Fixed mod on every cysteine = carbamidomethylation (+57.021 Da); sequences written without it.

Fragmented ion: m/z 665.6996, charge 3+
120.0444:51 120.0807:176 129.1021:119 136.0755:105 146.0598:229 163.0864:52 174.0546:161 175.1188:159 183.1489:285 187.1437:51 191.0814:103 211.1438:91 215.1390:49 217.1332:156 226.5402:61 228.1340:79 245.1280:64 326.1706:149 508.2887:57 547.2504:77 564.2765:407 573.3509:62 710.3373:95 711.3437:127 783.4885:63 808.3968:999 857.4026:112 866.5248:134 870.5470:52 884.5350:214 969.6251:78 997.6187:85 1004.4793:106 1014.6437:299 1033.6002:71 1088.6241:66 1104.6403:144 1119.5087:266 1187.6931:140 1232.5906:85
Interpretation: VGLFRPITLW[Trp->Kynurenin]PFPYER - very likely, 90%
Formula: C98H143N23O22
Calculated mass: 1994.0778 Da
Bond coverage: 8 of 15
Protein's organism: Fervidobacterium pennivorans
Measured neutral mass: 1994.077 Da
Order not fixed by the main ion series: V1-R5, P6-I7, P13-E15
Peaks accounted for: 175.1188 (y1), 564.2765 (y4), 711.3437 (y5), 808.3968 (y6), 573.3509 (b5), 783.4885 (b7), 884.5350 (b8), 997.6187 (b9), 1187.6931 (b10), 547.2504 (y4-17), 866.5248 (b8-18), 129.1021 (a2), 969.6251 (a9), 183.1489 (internal-PI-28), 187.1437 (internal-IT-28), 211.1438 (internal-PI), 215.1390 (internal-IT), 217.1332 (internal-PF-28), 245.1280 (internal-PF), 120.0807 (immonium F), 136.0755 (immonium Y)

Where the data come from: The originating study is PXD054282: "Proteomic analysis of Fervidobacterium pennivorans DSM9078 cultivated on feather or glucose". Source species: Fervidobacterium pennivorans DSM 9078. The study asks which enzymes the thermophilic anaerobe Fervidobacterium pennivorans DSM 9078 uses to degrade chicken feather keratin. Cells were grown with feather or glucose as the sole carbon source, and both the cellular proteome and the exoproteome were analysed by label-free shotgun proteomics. Sample conditions: strain: DSM 9078; genome: CP003260. Enzymatic digestion was performed using trypsin. The experiment used Orbitrap Exploris 480 as its mass spectrometer.